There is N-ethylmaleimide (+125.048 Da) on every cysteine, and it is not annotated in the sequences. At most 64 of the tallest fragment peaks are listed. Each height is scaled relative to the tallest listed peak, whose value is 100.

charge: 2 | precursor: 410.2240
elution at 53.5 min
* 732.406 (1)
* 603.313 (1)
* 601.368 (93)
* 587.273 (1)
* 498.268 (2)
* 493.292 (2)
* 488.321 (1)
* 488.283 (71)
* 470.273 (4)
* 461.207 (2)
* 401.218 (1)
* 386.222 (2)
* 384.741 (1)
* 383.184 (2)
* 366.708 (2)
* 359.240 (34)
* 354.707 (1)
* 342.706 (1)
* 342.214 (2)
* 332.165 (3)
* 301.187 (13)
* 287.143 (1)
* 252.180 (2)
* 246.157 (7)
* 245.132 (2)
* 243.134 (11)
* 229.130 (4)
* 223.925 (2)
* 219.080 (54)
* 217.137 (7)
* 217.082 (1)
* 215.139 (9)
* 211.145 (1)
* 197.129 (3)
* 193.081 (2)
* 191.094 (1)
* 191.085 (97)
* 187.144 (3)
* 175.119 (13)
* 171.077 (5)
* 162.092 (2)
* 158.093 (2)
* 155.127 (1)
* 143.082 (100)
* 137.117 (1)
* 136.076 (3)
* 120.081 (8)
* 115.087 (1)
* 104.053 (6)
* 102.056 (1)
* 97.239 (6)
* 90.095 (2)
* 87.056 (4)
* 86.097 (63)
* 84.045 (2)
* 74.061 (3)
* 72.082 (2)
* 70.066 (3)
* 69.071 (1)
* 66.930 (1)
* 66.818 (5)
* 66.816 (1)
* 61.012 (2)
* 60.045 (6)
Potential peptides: {"SMIEIAR": "99%"}
Elemental formula: C34H62N10O11S; Monoisotopic mass: 818.4320 Da; Precursor error: +1.7 ppm; Backbone bonds with an ion: 6 of 6
Fragment annotation:
ion	m/z
a1	60.045
immonium E-H2O	84.045
immonium L/I	86.097
immonium E	102.056
immonium M	104.053
y1-NH3	158.093
y1	175.119
a2	191.085
int IE-CO	215.139
int MI-CO	217.137
b2	219.080
y2-NH3	229.130
int IE	243.134
int MI	245.132
y2	246.157
y5++	301.187
b3	332.165
y3-NH3	342.214
y3	359.240
y6++	366.708
precursor-H2O++	401.218
b4	461.207
y4-H2O	470.273
y4	488.283
y5	601.368
y6	732.406

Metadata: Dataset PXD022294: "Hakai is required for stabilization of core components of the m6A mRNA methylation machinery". Sample organism: Drosophila melanogaster. Recorded for this sample: strain: S2R+; material: cells; silac mix: Hakai knockdown (heavy) vs lacZ control knockdown (light), forward. The protein sample was treated with trypsin for digestion. Instrument: Q Exactive Plus, HCD.